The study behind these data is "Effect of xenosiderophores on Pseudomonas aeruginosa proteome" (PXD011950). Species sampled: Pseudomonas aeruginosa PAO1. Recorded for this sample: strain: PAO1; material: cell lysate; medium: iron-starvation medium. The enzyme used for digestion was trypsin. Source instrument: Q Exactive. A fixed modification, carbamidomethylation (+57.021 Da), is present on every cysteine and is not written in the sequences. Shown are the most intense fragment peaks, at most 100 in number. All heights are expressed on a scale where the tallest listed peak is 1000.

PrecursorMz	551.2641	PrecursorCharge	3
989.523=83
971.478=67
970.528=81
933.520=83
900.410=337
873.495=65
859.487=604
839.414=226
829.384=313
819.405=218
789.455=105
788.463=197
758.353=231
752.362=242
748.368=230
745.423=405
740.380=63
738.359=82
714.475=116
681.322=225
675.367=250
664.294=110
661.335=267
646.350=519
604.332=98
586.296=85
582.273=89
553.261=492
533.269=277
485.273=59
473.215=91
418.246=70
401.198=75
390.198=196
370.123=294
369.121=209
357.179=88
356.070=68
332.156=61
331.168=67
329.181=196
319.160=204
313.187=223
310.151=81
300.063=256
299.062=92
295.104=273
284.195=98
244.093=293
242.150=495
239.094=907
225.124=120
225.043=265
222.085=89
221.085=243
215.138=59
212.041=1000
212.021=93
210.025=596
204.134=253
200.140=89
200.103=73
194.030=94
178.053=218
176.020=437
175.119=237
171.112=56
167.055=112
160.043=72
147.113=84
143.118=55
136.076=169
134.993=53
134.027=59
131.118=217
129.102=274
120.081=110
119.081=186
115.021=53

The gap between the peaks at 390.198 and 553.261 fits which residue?
The spacing of 163.063 matches tyrosine (Y), whose residue mass is 163.063.

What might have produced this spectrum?
ATHYIGDAAAQYADGK
Match probability: 99%
Close rivals: -

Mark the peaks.
553.261 -> y5 | 900.410 -> b9 | 829.384 -> b8 | 129.102 -> y1-18 | 204.134 -> y2 | 752.362 -> y7 | 758.353 -> b7 | 681.322 -> y6 | 319.160 -> y3 | 390.198 -> y4 | 136.076 -> Imm-Y | 664.294 -> y6-17 | 473.215 -> b4 | 586.296 -> b5 | 147.113 -> y1 | 310.151 -> b3 | 332.156 -> y6-18^2
Apparently also in the isolation window: LQALAGELSAK, 2+, precursor 550.82. Ions: 242.150 -> b2 | 313.187 -> b3 | 604.332 -> y6 | 675.367 -> y7 | 859.487 -> y9